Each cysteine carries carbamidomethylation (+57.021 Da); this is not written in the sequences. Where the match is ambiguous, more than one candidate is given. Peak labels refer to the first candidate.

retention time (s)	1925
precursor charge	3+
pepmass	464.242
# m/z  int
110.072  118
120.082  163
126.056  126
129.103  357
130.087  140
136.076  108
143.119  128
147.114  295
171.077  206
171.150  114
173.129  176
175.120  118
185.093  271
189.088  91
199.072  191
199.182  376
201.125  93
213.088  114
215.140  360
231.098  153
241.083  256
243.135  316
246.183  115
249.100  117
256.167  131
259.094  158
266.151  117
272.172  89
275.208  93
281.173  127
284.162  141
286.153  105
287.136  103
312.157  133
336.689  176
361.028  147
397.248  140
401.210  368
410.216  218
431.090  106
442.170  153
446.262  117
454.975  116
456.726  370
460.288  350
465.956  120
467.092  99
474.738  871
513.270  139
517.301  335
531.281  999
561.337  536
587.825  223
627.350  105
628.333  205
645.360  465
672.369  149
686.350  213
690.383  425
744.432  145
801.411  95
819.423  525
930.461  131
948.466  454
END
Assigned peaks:
  129.103 y1-H2O
  130.087 y1-NH3
  147.114 y1
  173.129 internal SL-CO
  189.088 a2
  199.072 b2-H2O
  201.125 internal SL
  213.088 internal ET-H2O
  215.140 internal IE-CO
  231.098 internal ET
  241.083 internal EE-H2O
  243.135 internal IE
  259.094 internal EE
  275.208 y2
  281.173 y5++
  287.136 internal TGQ
  312.157 b3-H2O
  336.689 y6-H2O++
  401.210 y7-H2O++
  410.216 y7++
  460.288 y4
  474.738 y8++
  531.281 y9++
  561.337 y5
  587.825 y10++
  672.369 y6-H2O
  690.383 y6
  801.411 y7-H2O
  819.423 y7
  930.461 y8-H2O
  948.466 y8
Top hit: ESLIEEETGQKK
Certainty: confident, 99%
PTMs: none
Calculated mass: 1389.6987 Da
Share of listed intensity explained: 61%
Protein match: Progonadoliberin-1 (GNRH1, P01148)
Protein's organism: Homo sapiens
Measured neutral mass: 1389.704 Da

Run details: Species of origin: Homo sapiens. Precursor fragmentation: HCD.